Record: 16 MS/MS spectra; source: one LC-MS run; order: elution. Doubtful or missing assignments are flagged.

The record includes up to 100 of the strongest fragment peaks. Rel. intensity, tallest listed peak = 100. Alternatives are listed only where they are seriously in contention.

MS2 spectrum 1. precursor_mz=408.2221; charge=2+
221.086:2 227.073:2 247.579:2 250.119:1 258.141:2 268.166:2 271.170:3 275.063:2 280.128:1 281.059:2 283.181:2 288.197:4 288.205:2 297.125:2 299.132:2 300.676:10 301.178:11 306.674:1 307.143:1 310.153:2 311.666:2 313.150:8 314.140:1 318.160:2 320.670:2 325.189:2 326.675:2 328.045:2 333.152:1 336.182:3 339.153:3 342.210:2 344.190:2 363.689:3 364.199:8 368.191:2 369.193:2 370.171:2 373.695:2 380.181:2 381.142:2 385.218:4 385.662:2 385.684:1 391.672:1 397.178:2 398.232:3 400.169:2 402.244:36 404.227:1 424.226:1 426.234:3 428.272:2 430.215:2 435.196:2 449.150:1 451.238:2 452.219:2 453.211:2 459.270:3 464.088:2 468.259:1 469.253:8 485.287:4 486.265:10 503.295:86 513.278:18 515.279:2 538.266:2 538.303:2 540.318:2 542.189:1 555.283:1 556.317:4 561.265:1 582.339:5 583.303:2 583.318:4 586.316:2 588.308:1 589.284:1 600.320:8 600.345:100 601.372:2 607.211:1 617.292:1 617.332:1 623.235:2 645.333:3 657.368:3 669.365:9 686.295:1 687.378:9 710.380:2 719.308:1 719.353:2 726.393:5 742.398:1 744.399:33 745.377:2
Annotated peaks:
y2: 288.205
y5(2+): 300.676
b4: 313.150
y6(2+): 344.190
y3-17: 385.218
y3: 402.244
internal PTNI: 426.234
y4-18: 485.287
y4-17: 486.265
y4: 503.295
y5-18: 582.339
y5-17: 583.318
y5: 600.345
y6-18: 669.365
y6: 687.378
y7-18: 726.393
y7: 744.399
Proposed sequence: AGSPTNIR
Confidence: 0.99
Precursor mass error: -0.1 ppm; Matched intensity: 62%; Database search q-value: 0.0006; Source protein: Ferrochelatase (hemH, B8GW40)

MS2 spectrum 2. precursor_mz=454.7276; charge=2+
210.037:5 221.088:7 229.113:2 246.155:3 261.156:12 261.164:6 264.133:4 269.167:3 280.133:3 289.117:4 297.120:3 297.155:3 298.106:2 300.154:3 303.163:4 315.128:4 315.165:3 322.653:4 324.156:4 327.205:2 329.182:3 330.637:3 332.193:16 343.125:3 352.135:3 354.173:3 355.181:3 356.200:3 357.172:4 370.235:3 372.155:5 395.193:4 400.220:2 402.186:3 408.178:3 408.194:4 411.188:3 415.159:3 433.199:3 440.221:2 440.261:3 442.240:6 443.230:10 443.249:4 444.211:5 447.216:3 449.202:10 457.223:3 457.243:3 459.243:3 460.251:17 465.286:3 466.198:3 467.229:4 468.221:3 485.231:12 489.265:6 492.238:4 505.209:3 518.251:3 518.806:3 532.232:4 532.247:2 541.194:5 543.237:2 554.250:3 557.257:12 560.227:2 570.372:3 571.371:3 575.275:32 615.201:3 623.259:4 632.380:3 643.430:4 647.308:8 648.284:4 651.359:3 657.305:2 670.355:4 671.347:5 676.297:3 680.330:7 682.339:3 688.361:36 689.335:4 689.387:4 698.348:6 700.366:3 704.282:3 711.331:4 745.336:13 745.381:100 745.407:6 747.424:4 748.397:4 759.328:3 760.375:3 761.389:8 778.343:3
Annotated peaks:
b2: 221.088
y2: 261.156
internal DQA: 315.128
y3-17: 315.165
y3: 332.193
y4-18: 442.240
y4-17: 443.230
b4: 449.202
y4: 460.251
b5-17: 560.227
y5: 575.275
y6-18: 670.355
y6: 688.361
y7: 745.381
Proposed sequence: YGLDQANK
Confidence: 0.99
Precursor mass error: +0.8 ppm; Matched intensity: 44%; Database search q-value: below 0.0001; Source protein: TraB superfamily protein (CCNA_02312, A0A0H3CA42)

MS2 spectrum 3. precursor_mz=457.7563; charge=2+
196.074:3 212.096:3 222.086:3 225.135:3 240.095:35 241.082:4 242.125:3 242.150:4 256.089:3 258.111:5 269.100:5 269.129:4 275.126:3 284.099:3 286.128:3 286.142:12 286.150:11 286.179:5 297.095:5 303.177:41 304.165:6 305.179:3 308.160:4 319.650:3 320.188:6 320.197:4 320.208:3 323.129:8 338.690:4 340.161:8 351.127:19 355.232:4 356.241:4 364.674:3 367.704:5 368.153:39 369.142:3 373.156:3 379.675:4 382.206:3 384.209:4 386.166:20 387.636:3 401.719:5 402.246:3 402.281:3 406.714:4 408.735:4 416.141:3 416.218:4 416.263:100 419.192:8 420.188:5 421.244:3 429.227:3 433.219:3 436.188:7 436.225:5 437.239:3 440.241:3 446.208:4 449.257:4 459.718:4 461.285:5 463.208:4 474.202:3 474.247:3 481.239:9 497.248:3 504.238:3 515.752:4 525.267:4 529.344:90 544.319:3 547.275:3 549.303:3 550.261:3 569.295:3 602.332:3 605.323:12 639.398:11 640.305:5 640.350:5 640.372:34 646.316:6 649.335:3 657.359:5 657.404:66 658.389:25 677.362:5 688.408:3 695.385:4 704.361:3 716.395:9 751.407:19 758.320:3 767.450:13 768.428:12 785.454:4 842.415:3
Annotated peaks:
b2-18: 240.095
b2-17: 241.082
internal QL: 242.150
b2: 258.111
y2-17: 286.150
y2: 303.177
internal QLI: 355.232
b3-18: 368.153
b3-17: 369.142
b3: 386.166
y3: 416.263
b4-18: 481.239
y4: 529.344
y5-17: 640.372
y5: 657.404
y6-17: 768.428
y6: 785.454
Proposed sequence: EQQLIQR
Confidence: 0.99
Precursor mass error: -0.1 ppm; Matched intensity: 54%; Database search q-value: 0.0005; Source protein: Oxygen-dependent coproporphyrinogen-III oxidase (hemF, B8GZX1)

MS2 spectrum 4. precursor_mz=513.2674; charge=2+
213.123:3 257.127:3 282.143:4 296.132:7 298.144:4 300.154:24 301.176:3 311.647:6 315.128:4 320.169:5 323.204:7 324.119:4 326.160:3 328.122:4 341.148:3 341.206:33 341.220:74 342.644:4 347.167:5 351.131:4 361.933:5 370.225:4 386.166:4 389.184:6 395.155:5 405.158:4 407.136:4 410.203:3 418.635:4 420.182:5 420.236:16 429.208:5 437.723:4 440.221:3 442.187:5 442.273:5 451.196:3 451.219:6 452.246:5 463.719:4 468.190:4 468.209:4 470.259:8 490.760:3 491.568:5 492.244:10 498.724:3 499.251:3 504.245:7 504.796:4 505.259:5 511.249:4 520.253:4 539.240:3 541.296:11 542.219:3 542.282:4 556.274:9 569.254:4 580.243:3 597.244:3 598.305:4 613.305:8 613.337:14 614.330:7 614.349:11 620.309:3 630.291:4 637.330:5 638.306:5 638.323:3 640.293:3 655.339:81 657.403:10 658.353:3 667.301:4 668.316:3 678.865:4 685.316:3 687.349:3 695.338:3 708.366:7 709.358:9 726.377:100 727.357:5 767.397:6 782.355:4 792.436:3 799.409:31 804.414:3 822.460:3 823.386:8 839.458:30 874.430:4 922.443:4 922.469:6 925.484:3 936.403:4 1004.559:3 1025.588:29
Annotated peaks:
b3-18: 282.143
b3: 300.154
internal NAE: 315.128
y3: 341.220
internal ANAE: 386.166
y8(2+): 420.236
y4-18: 452.246
b5-17: 468.209
y4: 470.259
b6-17: 539.240
y5: 541.296
b6: 556.274
y6-18: 637.330
y6-17: 638.306
y6: 655.339
b7-18: 667.301
b7: 685.316
y7-18: 708.366
y7-17: 709.358
y7: 726.377
b8: 782.355
y8: 839.458
Proposed sequence: GELANAEPPK
Confidence: 0.99
Precursor mass error: +1.3 ppm; Matched intensity: 49%; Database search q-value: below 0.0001; Source protein: Phosphoribosylamine--glycine ligase (purD, Q9ABD2)

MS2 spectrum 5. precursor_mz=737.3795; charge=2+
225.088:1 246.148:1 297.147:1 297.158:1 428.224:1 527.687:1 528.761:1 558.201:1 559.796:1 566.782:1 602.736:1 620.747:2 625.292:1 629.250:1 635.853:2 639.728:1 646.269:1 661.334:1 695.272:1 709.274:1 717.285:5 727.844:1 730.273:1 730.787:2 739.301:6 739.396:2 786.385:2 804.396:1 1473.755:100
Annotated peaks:
b4: 428.224
b7-18: 786.385
b7: 804.396
prec: 1473.755
Proposed sequence: GRVDFQTPAQQAR
Confidence: 0.60
Could also be: something else, 0.40

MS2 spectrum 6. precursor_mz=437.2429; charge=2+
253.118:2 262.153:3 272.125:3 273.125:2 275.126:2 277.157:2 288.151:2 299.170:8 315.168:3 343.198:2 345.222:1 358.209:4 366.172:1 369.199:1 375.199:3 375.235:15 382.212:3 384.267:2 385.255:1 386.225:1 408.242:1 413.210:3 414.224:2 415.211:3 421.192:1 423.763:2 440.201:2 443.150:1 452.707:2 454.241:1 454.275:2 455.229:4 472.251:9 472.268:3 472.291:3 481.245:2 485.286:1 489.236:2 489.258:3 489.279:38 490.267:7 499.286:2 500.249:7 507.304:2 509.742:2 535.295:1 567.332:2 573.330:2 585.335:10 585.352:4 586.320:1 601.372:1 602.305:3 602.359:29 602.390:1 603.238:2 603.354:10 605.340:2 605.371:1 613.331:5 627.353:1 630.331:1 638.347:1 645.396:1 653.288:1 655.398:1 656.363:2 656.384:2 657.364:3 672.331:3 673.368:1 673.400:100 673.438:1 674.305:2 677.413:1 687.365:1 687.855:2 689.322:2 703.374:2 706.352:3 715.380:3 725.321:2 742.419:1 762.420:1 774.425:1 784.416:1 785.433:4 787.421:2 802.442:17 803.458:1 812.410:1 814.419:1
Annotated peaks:
y2: 262.153
b3: 272.125
internal ALN: 299.170
internal NLS: 315.168
y3-17: 358.209
y3: 375.235
y4-17: 472.251
b5-18: 481.245
y4: 489.279
y5-17: 585.335
y5: 602.359
y6: 673.400
y7: 802.442
Proposed sequence: AEALNLSR
Confidence: 0.99
Precursor mass error: -0.4 ppm; Matched intensity: 59%; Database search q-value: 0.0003; Source protein: Hot dog superfamily thioesterase (CCNA_00361, A0A0H3C3E4)

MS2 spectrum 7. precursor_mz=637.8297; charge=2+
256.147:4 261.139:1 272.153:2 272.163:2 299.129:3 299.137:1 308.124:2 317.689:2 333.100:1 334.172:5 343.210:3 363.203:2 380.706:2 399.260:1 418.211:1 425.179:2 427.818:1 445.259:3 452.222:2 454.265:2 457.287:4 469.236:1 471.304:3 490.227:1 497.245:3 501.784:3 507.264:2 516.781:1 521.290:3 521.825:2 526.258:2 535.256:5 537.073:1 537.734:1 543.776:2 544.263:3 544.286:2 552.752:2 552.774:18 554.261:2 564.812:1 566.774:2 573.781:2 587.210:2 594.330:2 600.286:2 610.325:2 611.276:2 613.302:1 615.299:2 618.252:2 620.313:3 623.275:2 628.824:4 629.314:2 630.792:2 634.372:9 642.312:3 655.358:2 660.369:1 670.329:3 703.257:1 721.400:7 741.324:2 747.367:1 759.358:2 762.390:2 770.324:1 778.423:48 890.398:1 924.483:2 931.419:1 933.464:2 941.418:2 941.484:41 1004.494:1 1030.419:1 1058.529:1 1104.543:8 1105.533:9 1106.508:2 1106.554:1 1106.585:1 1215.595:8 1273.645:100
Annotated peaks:
internal YGS: 308.124
y5(2+): 317.689
b3: 334.172
y3: 343.210
internal YKA: 363.203
y7-18(2+): 380.706
y4: 471.304
b4: 497.245
y9-18(2+): 543.776
y9-17(2+): 544.263
y9(2+): 552.774
b5: 554.261
b6-18: 623.275
prec-18(2+): 628.824
prec-17(2+): 629.314
y5: 634.372
y6: 721.400
y7: 778.423
y8: 941.484
y9: 1104.543
Proposed sequence: GLYYGSYKAPR
Confidence: 0.99
Precursor mass error: -0.5 ppm; Matched intensity: 42%; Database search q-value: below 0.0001; Source protein: Cytochrome b (CCNA_00506, A0A0H3C607)

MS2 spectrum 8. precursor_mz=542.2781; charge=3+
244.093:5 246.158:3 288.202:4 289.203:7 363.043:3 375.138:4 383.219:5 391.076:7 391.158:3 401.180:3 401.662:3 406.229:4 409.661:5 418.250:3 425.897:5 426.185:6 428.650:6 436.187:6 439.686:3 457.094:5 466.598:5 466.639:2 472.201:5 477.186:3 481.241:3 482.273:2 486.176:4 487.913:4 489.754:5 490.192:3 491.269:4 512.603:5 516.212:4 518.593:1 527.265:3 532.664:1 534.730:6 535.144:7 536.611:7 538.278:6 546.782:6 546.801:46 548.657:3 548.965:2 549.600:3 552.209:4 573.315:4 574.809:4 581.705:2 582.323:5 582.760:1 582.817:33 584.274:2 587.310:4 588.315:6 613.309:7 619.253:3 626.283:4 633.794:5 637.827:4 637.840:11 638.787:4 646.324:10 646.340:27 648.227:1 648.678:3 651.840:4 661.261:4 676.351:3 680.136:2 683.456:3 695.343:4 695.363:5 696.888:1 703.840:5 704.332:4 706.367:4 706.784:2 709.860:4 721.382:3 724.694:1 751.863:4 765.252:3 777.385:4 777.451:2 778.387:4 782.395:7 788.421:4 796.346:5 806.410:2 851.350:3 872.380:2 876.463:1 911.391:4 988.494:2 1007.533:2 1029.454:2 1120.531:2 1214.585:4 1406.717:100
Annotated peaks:
y2: 288.202
internal FDQ: 391.158
internal RDE: 401.180
y8-17(2+): 489.754
b5-17: 516.212
prec-17(3+): 536.611
b10-18(2+): 538.278
y9(2+): 546.801
y10-18(2+): 573.315
y10(2+): 582.323
y11-17(2+): 637.840
y11(2+): 646.340
internal PGHLRD: 676.351
y12-17(2+): 695.343
y13(2+): 777.385
y12: 1406.717
Proposed sequence: AFDQAPGHLRDELR
Confidence: 0.90
Precursor mass error: +0.4 ppm; Matched intensity: 41%; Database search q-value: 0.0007; Source protein: GST / metaxin-like protein (CCNA_02396, A0A0H3CAC5)

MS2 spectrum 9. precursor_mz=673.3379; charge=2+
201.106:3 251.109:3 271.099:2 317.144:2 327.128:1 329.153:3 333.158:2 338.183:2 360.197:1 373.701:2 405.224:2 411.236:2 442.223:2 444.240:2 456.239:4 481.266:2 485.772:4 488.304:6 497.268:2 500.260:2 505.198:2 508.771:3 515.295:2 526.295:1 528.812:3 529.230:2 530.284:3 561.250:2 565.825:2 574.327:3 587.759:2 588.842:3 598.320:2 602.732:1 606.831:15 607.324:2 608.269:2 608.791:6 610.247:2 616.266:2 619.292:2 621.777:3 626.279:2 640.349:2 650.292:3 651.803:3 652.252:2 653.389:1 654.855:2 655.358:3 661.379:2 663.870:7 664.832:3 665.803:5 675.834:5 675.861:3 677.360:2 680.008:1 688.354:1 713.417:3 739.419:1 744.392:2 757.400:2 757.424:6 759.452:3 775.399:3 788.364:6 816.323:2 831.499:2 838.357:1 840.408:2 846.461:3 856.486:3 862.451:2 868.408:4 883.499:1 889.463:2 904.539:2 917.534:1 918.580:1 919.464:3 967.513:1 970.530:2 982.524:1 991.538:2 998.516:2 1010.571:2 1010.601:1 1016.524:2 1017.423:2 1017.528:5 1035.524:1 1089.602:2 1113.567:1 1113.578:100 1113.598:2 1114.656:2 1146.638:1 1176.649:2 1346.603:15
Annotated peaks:
internal GSTA: 317.144
y4: 488.304
y10-17(2+): 500.260
y10(2+): 508.771
prec-17(2+): 664.832
y7-18: 757.400
y8: 862.451
y9: 919.464
y10-18: 998.516
y10: 1016.524
y11: 1113.578
Proposed sequence: TMPPGSTADELVK
Confidence: 0.90
Precursor mass error: +1.3 ppm; Matched intensity: 35%; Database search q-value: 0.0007; Source protein: Uncharacterized protein (CCNA_00318, A0A0H3C499)

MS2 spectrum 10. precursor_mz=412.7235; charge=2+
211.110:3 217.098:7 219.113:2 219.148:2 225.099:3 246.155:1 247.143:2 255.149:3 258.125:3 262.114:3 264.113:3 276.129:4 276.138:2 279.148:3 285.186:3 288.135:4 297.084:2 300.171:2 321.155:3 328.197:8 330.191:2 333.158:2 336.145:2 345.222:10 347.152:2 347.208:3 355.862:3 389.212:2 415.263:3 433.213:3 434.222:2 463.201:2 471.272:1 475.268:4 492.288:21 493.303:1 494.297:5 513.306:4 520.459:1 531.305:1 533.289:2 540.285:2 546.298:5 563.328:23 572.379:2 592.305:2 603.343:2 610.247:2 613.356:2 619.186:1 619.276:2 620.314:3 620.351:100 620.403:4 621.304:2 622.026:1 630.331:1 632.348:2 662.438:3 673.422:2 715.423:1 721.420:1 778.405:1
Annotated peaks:
internal AF: 219.113
internal FV-28: 219.148
y2: 246.155
internal FV: 247.143
b3: 262.114
y3-17: 328.197
b4: 333.158
y3: 345.222
y4-17: 475.268
y4: 492.288
y5-17: 546.298
y5: 563.328
y6: 620.351
Proposed sequence: GFGAFVAR
Confidence: 0.99
Precursor mass error: -2.0 ppm; Matched intensity: 61%; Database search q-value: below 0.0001; Source protein: HAD family hydrolase (CCNA_02548, A0A0H3CA24)

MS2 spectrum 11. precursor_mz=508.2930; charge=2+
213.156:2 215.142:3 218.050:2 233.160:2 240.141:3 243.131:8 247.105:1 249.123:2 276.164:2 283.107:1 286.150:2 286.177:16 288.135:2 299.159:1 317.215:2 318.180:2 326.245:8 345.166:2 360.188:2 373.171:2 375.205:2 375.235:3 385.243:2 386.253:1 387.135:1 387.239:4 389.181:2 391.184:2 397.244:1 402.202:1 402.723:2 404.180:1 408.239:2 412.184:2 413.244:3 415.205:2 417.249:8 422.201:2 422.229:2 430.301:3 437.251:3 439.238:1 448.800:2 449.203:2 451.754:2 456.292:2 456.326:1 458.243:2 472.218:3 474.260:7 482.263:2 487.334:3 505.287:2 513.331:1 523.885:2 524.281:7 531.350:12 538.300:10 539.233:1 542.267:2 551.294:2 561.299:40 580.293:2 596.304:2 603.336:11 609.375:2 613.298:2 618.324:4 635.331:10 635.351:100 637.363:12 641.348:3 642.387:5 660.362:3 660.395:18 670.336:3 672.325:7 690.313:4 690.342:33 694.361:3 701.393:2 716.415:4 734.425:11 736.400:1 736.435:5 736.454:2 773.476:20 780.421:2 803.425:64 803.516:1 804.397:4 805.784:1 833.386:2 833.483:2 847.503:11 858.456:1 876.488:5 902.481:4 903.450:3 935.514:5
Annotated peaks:
b2: 213.156
b3: 326.245
y3: 375.235
y8(2+): 451.754
y5: 561.299
b6: 641.348
y6-18: 672.325
y6: 690.342
b7-18: 736.435
y7: 803.425
y8: 902.481
Proposed sequence: LVLEGELSR
Confidence: 0.99
Precursor mass error: +0.5 ppm; Matched intensity: 29%; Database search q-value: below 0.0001; Source protein: ABC transporter ATP-binding cassette domain protein (CCNA_03389, A0A0H3CCZ3)

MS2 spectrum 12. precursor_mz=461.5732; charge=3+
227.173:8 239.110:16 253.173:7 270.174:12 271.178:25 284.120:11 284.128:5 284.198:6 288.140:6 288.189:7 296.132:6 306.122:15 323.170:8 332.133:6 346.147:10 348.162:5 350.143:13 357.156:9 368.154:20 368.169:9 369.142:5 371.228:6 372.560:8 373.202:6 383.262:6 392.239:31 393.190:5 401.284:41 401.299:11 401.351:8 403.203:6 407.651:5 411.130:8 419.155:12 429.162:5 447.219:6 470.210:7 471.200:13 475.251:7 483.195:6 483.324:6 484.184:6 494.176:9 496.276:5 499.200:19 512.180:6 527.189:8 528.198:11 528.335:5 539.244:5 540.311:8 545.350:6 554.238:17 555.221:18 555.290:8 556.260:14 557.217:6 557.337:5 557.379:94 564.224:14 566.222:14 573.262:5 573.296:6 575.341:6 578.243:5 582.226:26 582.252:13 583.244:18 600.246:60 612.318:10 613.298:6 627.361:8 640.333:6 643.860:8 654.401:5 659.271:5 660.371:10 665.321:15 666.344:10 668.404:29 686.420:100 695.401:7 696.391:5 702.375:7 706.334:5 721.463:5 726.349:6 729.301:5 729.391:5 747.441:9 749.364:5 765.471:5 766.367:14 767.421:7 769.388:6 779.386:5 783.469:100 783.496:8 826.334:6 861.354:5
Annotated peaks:
internal LL: 227.173
b2: 239.110
y2-17: 271.178
b3-18: 350.143
b3: 368.154
internal GVLL: 383.262
y7(2+): 392.239
y3: 401.284
a4: 471.200
y4-17: 483.324
internal PEGVL: 496.276
b4: 499.200
y5: 557.379
b5-18: 582.226
b5: 600.246
y6-18: 668.404
y6: 686.420
y7-18: 765.471
y7: 783.469
b7: 826.334
Proposed sequence: HTEMTPEGVLLR
Confidence: 0.99
Precursor mass error: -3.3 ppm; Matched intensity: 50%; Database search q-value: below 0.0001; Source protein: DNA-directed RNA polymerase subunit beta' (rpoC, Q9AAU1)

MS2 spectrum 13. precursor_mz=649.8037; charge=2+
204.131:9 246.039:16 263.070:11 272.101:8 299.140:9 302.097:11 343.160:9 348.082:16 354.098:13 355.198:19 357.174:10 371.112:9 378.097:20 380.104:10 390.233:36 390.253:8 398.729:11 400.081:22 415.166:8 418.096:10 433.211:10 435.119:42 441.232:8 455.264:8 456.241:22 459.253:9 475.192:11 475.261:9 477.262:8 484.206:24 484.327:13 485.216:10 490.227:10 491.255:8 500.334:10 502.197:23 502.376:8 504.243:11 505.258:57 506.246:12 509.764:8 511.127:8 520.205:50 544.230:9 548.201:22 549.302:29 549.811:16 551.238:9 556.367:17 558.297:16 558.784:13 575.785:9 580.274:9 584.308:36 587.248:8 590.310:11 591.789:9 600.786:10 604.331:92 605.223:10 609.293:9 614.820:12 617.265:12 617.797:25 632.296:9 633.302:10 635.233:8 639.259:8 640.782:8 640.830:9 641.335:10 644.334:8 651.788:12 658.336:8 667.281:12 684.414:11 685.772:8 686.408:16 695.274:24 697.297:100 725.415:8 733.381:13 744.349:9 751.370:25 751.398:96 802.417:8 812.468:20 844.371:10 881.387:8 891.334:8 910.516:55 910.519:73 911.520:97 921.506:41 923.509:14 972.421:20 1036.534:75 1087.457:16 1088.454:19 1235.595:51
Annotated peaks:
b2: 263.070
b3: 378.097
y4: 390.233
internal DGLF: 433.211
b4: 435.119
b5-64: 484.206
y5: 505.258
y10-18(2+): 509.764
a5: 520.205
b5: 548.201
y6: 604.331
a6: 667.281
b6: 695.274
y7: 751.398
y9: 921.506
y10: 1036.534
Proposed sequence: DM[Oxidation]DGLFVDSVGK
Confidence: 0.99
Precursor mass error: +5.3 ppm; Matched intensity: 32%; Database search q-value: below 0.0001; Source protein: Lipopolysaccharide export system ATP-binding protein LptB (CCNA_03714, A0A0H3CCX7)

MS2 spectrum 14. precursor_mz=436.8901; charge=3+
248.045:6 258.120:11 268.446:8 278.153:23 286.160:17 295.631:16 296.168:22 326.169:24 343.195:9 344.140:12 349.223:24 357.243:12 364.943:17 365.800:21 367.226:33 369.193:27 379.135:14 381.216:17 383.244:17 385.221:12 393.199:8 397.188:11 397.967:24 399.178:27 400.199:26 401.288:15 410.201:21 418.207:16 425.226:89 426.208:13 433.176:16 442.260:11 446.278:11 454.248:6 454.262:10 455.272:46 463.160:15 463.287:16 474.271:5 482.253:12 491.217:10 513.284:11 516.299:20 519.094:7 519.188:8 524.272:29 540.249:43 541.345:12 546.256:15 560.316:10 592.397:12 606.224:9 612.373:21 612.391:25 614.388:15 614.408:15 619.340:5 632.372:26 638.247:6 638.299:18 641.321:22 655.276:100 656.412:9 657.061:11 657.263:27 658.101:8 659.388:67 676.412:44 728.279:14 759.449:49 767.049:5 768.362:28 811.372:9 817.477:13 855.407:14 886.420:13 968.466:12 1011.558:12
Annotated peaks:
y2: 278.153
y3: 425.226
b4: 454.262
internal LDDF: 491.217
b5-17: 524.272
y4: 540.249
y5-17: 638.247
y5: 655.276
y6: 768.362
y7: 855.407
y8: 968.466
Proposed sequence: DKPLSLDDFMK
Confidence: 0.99
Precursor mass error: +4.1 ppm; Matched intensity: 24%; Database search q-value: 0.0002; Source protein: M61 glycyl aminopeptidase (CCNA_02622, A0A0H3CCL1)

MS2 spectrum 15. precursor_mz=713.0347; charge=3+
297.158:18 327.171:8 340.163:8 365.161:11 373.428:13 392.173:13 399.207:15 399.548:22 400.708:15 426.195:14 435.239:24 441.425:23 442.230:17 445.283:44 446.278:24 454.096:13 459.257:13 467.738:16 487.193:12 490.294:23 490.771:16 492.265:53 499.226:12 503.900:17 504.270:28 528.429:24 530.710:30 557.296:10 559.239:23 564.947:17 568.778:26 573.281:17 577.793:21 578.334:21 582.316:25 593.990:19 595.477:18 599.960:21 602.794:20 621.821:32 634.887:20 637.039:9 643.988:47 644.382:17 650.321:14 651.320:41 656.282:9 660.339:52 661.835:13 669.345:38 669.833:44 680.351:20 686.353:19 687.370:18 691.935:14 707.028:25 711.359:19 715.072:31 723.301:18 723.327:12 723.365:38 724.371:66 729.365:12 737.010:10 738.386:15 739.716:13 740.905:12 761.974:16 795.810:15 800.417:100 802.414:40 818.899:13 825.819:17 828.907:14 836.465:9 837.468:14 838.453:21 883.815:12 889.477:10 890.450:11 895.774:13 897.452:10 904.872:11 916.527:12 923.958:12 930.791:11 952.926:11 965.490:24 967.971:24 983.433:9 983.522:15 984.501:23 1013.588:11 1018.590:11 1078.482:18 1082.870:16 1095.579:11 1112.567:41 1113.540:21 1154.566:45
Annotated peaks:
internal APQ: 297.158
b8(2+): 400.708
y4: 445.283
y8(2+): 492.265
b10-18(2+): 504.270
b5: 557.296
b11-18(2+): 568.778
b11(2+): 577.793
b12(2+): 651.320
y11-18(2+): 660.339
y11(2+): 669.345
prec-18(3+): 707.028
b7-18: 711.359
y6: 723.365
b7: 729.365
b8: 800.417
y7: 836.465
b9: 897.452
y8-18: 965.490
y8: 983.522
y9: 1112.567
b11: 1154.566
Proposed sequence: LKEGETAAPQEFIDYLQGK
Confidence: 0.99
Precursor mass error: +3.9 ppm; Matched intensity: 33%; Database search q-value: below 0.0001; Source protein: 3-methylmercaptopropionyl-CoA ligase (CCNA_00970, A0A0H3C895)

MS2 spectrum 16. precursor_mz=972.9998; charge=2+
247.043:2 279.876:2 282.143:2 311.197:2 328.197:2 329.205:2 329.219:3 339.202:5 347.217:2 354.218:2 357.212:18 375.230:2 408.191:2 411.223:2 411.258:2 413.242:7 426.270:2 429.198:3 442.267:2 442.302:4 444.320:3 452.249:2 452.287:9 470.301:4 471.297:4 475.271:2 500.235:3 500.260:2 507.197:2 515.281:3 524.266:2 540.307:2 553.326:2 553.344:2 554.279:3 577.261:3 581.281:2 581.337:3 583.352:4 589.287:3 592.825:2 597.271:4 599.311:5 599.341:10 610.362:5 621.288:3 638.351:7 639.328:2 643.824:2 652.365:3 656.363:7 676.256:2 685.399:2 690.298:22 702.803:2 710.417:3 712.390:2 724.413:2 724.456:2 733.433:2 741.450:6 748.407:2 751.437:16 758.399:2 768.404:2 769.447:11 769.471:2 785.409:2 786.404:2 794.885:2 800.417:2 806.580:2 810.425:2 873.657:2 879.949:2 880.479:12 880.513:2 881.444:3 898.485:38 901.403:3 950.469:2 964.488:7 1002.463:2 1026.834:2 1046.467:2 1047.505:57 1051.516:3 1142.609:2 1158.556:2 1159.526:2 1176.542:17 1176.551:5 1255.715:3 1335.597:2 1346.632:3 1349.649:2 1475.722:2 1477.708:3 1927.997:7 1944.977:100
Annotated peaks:
y3-18: 328.197
a4: 329.219
b4-18: 339.202
b4: 357.212
internal GLLE: 413.242
internal EGLE: 429.198
a5: 442.302
b5-18: 452.287
b5: 470.301
y9(2+): 524.266
b6-18: 581.337
b6: 599.341
b7-18: 638.351
b7: 656.363
y6: 690.298
a8: 741.450
b8-18: 751.437
b8: 769.447
y14(2+): 794.885
y16(2+): 879.949
b9-18: 880.479
b9: 898.485
y8: 950.469
prec-17(2+): 964.488
y9: 1047.505
b11: 1142.609
y10-18: 1158.556
y10-17: 1159.526
y10: 1176.551
b12: 1255.715
y12: 1346.632
y13: 1475.722
Proposed sequence: SVGLLEGLEPFINDDQAK
Confidence: 0.99
Precursor mass error: +0.5 ppm; Matched intensity: 50%; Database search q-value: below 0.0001; Source protein: Metal-dependent hydrolase (CCNA_02012, A0A0H3C8R5)

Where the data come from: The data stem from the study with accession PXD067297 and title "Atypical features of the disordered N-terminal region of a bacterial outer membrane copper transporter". Taxonomy: Caulobacter vibrioides NA1000. For digestion, trypsin was used. Note that the instrument was timsTOF Pro.